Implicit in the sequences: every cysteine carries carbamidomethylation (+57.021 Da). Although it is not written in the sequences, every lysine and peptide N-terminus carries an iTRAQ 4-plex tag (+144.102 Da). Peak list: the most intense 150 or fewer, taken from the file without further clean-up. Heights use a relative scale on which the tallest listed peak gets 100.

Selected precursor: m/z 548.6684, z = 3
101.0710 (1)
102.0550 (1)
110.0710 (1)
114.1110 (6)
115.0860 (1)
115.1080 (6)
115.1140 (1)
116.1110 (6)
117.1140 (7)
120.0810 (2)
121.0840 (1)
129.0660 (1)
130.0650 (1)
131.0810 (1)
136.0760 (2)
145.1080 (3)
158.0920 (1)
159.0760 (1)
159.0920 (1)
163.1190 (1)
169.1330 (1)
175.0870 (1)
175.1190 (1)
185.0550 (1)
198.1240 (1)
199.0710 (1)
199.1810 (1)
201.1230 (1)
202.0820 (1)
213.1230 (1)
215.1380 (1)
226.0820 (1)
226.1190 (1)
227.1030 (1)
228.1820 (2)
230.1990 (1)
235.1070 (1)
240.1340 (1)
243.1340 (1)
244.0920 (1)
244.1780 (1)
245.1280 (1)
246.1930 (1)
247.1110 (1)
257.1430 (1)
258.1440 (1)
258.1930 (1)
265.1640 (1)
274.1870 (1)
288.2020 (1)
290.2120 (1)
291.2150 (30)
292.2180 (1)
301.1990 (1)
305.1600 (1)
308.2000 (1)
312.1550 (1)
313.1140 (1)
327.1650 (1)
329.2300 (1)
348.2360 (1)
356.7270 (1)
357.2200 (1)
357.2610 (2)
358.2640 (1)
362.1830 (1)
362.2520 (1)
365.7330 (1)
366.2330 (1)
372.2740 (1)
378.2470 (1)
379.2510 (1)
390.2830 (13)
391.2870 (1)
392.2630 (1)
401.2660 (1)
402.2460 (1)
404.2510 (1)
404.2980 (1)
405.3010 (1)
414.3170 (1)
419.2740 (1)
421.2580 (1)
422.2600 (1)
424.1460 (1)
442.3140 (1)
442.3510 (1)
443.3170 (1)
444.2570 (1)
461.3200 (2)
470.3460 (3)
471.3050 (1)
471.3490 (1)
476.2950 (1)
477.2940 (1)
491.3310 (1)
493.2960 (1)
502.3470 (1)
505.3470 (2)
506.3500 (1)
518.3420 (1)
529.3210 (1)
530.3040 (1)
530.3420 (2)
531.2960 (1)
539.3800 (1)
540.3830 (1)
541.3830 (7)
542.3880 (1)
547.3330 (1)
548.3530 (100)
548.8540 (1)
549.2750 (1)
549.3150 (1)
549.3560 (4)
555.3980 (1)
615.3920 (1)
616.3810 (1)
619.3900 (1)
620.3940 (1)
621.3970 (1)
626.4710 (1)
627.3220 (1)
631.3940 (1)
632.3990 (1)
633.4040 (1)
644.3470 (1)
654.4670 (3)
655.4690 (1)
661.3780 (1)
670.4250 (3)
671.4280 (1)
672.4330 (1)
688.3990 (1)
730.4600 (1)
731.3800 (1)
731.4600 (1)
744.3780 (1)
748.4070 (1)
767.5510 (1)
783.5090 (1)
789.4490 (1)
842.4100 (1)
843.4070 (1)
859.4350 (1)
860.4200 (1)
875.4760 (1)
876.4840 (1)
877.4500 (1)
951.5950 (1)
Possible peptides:
  VLIALLESNQQK | 0.99
Modifications: only the fixed ones | Chemical formula: C68[13C]6H130N18[15N]2O21 | Precursor mass error: -1.7 ppm | Intensity explained: 34% | Bonds covered: 10 of 11 | Organism: Mus musculus | Observed mass: 1642.983 Da | Residues the ladder does not order: N9-Q10
Peak annotations: 291.2150 [y1], 117.1140 [reporter], 541.3830 [b4], 116.1110 [reporter], 114.1110 [reporter], 115.1080 [reporter], 145.1080 [intact tag], 654.4670 [b5], 470.3460 [b3], 357.2610 [b2], 530.3040 [y3-NH3], 402.2460 [y2-NH3], 748.4070 [y5], 292.2180 [y1 13C], 542.3880 [b4 13C], 419.2740 [y2], 102.0550 [imm(E)], 731.3800 [y5-NH3], 244.1780 [b1], 877.4500 [y6], 401.2660 [y2-H2O], 860.4200 [y6-NH3], 442.3510 [a3], 655.4690 [b5 13C], 661.3780 [y4], 101.0710 [imm(Q)], 767.5510 [b6], 274.1870 [y1-NH3], 471.3490 [b3 13C], 243.1340 [internal LE], 626.4710 [a5], 115.1140 [reporter], 529.3210 [y3-H2O], 644.3470 [y4-NH3], 202.0820 [internal SN], 859.4350 [y6-H2O], 358.2640 [b2 13C], 215.1380 [internal LE-CO]

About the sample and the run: Sample: Mus musculus. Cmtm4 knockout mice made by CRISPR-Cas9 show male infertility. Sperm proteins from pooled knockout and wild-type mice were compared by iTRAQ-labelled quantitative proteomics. Sample details: material: sperm; itraq mix: Cmtm4 knockout and wild type. Digested with trypsin. Instrument of acquisition: Q Exactive.